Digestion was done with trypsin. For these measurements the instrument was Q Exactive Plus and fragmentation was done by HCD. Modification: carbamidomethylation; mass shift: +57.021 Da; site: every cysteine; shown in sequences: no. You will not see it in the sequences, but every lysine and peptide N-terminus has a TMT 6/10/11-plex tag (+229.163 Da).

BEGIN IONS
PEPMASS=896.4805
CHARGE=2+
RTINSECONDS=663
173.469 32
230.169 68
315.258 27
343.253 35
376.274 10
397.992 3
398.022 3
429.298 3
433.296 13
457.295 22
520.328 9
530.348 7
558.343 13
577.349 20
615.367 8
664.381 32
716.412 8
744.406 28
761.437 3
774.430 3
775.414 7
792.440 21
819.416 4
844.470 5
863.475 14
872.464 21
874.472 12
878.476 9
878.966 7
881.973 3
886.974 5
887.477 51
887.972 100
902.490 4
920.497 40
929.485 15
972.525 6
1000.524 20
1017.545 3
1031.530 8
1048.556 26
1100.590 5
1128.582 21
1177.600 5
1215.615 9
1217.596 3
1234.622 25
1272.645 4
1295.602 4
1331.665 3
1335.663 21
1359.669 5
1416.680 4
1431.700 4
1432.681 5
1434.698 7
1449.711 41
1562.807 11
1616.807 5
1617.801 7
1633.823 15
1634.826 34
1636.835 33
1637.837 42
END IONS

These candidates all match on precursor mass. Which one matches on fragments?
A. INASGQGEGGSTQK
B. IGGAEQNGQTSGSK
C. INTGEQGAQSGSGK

Option C, INTGEQGAQSGSGK.

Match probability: 0.99
Explained peaks: 887.972 [p-NH3++] | 230.169 [intact tag] | 887.477 [p-H2O++] | 1449.711 [y13] | 920.497 [y8] | 343.253 [b1] | 664.381 [y5] | 744.406 [b5] | 315.258 [a1] | 1048.556 [y9] | 1234.622 [y11] | 457.295 [b2] | 792.440 [y6] | 1335.663 [y12] | 872.464 [b6] | 1128.582 [b9] | 1000.524 [b8] | 577.349 [y4] | 929.485 [b7] | 863.475 [y7] | 433.296 [y2] | 558.343 [b3] | 376.274 [y1] | 1215.615 [b10] | 520.328 [y3] | 1031.530 [y9-NH3] | 615.367 [b4] | 716.412 [a5] | 530.348 [a3] | 775.414 [y6-NH3] | 972.525 [a8] | 1432.681 [y13-NH3] | 1359.669 [b12] | 1100.590 [a9] | 844.470 [a6] | 1177.600 [y10] | 1416.680 [b13] | 1431.700 [y13-H2O] | 1272.645 [b11] | 902.490 [y8-H2O] | 1217.596 [y11-NH3] | 429.298 [a2] | 774.430 [y6-H2O] | 1331.665 [a12]